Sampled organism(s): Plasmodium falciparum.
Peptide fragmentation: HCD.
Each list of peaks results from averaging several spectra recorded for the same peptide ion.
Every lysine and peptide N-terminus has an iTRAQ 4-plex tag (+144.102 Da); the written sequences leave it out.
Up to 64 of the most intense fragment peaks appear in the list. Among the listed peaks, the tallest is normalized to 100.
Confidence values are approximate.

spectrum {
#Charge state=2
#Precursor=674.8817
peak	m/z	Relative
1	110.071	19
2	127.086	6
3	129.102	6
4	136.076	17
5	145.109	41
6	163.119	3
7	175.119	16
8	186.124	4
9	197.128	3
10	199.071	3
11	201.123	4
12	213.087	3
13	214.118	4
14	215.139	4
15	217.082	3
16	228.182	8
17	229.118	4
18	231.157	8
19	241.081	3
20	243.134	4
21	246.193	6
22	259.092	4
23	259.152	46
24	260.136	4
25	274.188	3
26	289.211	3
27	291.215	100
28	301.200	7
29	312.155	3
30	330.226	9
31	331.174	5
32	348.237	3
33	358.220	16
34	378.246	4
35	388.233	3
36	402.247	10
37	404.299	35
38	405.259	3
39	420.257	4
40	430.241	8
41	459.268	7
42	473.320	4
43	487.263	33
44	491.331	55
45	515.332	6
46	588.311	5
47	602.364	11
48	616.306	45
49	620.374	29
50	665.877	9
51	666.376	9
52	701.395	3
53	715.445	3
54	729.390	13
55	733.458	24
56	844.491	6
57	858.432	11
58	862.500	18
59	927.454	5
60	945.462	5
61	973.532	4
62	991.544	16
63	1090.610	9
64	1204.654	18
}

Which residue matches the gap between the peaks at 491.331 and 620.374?
Between the peaks lies a gap of 129.043, matching glutamate (E), for which the residue mass is 129.043.

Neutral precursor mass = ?
Result 1347.749 Da; calc: (m/z − 1.00728) × 2.

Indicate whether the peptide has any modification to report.
No modifications to list.

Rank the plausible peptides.
NVEELESLK (very strong, 99%)

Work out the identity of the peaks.
145.11 is whole tag; 199.07 is internal-ES-H2O; 201.12 is internal-SL; 215.14 is internal-EL-CO; 217.08 is internal-ES; 229.12 is internal-VE; 231.16 is a1; 241.08 is internal-EE-H2O; 243.13 is internal-EL; 259.09 is internal-EE; 259.15 is b1; 274.19 is y1-NH3; 291.22 is y1; 330.23 is a2; 358.22 is b2; 404.30 is y2; 459.27 is a3; 473.32 is y3-H2O; 487.26 is b3; 491.33 is y3; 588.31 is a4; 602.36 is y4-H2O; 616.31 is b4; 620.37 is y4; 665.88 is prec-H2O++; 666.38 is prec-H2O++ M+1; 701.40 is a5; 715.45 is y5-H2O; 729.39 is b5; 733.46 is y5; 844.49 is y6-H2O; 858.43 is b6; 862.50 is y6; 927.45 is b7-H2O; 945.46 is b7; 973.53 is y7-H2O; 991.54 is y7; 1090.61 is y8

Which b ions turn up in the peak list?
b1, b2, b3, b4, b5, b6 and b7.

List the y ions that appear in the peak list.
y1, y2, y3, y4, y5, y6, y7 and y8.

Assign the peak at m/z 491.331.
The peak at m/z 491.331 is assigned to y3, which represents the last 3 residues (SLK), charge 1+.